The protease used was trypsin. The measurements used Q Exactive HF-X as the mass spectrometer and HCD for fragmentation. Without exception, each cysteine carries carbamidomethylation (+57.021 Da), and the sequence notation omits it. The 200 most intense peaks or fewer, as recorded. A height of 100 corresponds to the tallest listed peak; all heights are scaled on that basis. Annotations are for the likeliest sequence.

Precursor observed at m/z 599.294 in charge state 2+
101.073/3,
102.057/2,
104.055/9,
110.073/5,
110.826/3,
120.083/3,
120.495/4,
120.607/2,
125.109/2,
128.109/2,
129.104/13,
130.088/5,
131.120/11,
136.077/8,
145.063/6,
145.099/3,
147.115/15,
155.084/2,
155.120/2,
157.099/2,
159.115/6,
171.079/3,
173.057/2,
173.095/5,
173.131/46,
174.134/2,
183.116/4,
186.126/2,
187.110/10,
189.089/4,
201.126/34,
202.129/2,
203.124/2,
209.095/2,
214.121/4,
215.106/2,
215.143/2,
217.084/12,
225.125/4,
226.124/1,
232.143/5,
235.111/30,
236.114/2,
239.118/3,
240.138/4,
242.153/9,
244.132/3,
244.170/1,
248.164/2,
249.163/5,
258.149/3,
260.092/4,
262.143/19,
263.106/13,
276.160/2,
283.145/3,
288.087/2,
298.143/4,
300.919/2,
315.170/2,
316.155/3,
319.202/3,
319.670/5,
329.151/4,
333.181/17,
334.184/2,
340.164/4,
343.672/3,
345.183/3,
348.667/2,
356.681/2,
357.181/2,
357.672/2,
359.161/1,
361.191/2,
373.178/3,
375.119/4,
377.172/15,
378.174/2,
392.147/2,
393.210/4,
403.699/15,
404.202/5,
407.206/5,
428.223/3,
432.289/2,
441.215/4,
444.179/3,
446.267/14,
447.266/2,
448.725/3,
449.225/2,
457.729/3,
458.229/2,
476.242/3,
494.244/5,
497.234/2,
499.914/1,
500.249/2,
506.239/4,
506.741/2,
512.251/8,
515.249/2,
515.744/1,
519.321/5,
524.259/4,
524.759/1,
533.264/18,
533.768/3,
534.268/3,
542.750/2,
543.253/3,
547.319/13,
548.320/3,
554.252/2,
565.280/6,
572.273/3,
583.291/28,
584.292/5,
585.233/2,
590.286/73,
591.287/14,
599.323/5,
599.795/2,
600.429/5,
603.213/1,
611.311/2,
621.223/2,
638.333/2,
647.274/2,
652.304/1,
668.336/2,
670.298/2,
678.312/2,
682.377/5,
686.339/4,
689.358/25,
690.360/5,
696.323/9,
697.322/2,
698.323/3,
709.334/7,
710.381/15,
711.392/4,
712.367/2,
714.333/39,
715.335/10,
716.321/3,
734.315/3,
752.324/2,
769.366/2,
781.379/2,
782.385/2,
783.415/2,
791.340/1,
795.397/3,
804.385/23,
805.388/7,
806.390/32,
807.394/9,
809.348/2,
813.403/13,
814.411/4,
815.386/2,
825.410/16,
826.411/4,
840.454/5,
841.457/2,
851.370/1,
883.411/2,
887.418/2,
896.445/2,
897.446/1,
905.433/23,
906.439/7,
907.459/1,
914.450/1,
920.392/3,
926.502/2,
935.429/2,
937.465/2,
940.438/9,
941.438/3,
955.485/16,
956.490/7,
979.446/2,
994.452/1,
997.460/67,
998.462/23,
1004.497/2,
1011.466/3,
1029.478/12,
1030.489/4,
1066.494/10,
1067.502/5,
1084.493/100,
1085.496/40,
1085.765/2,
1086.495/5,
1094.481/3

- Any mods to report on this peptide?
  Modifications to report: none.

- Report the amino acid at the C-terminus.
  Lysine [K].

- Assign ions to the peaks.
  147.115,y1
276.160,y2
333.181,y3
446.267,y4
547.319,y5
710.381,y6
825.410,y7
940.438,y8
997.460,y9
1084.493,y10
542.750,y10++
201.126,b2
258.149,b3
373.178,b4
752.324,b7
129.104,y1-H2O
130.088,y1-NH3
315.170,y3-H2O
316.155,y3-NH3
979.446,y9-H2O
183.116,b2-H2O
240.138,b3-H2O
734.315,b7-H2O
173.131,a2
345.183,a4
590.286,parent-H2O++
145.063,int. SG
173.057,int. GD
215.143,int. TL
260.092,int. SGD
288.087,int. GDD
375.119,int. SGDD
102.057,Imm-E
136.077,Imm-Y
174.134,a2 13C
202.129,b2 13C
334.184,y3 13C
447.266,y4 13C
543.253,y10++ 13C
548.320,y5 13C
826.411,y7 13C
941.438,y8 13C
998.462,y9 13C
1085.496,y10 13C
1086.495,y10 13C2

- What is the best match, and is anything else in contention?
  ISGDDYTLGEK, 99%

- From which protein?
  Bifunctional oligoribonuclease/PAP phosphatase NrnA (RAK27_06335, A0AAW9K178, Carnobacterium maltaromaticum), residues 91 to 101.

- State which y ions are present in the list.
  y1, y2, y3, y4, y5, y6, y7, y8, y9 and y10.

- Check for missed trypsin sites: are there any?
  None present.